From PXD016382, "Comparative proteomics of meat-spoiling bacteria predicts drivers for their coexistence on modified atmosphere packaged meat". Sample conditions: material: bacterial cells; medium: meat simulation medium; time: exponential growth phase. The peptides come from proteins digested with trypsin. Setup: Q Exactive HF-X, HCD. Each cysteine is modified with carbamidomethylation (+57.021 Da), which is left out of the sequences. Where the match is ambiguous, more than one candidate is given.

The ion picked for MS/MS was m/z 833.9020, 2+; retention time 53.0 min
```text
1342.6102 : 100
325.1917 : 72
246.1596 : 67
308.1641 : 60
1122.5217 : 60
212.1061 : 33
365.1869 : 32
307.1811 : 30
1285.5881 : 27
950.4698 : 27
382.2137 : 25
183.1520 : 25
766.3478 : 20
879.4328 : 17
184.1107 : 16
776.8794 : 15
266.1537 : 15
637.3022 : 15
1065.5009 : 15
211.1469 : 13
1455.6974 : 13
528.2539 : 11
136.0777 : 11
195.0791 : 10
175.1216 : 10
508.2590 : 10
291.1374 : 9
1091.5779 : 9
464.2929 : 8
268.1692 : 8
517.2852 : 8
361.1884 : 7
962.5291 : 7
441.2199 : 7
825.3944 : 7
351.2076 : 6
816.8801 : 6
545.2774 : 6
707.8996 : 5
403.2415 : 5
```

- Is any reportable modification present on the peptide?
  No, there is none to report.

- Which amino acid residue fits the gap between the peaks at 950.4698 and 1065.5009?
  The residue mass of aspartate (D) is 115.0269, which matches the gap of 115.0311.

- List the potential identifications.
  * NPIGYGDALEEFDAR: 99%

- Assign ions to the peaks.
  1342.6102: y12 | 325.1917: b3 | 246.1596: y2 | 308.1641: b3-NH3 | 1122.5217: y10 | 212.1061: b2 | 365.1869: b4-NH3 | 307.1811: b3-H2O | 1285.5881: y11 | 950.4698: y8 | 382.2137: b4 | 183.1520: internal PI-CO | 766.3478: y6 | 879.4328: y7 | 184.1107: a2 | 776.8794: y14++ | 637.3022: y5 | 1065.5009: y9 | 211.1469: internal PI | 1455.6974: y13 | 528.2539: b5-NH3 | 136.0777: Imm-Y | 195.0791: b2-NH3 | 175.1216: y1 | 508.2590: y4 | 268.1692: internal PIG | 517.2852: a5 | 361.1884: y3 | 825.3944: parent-NH3++ | 545.2774: b5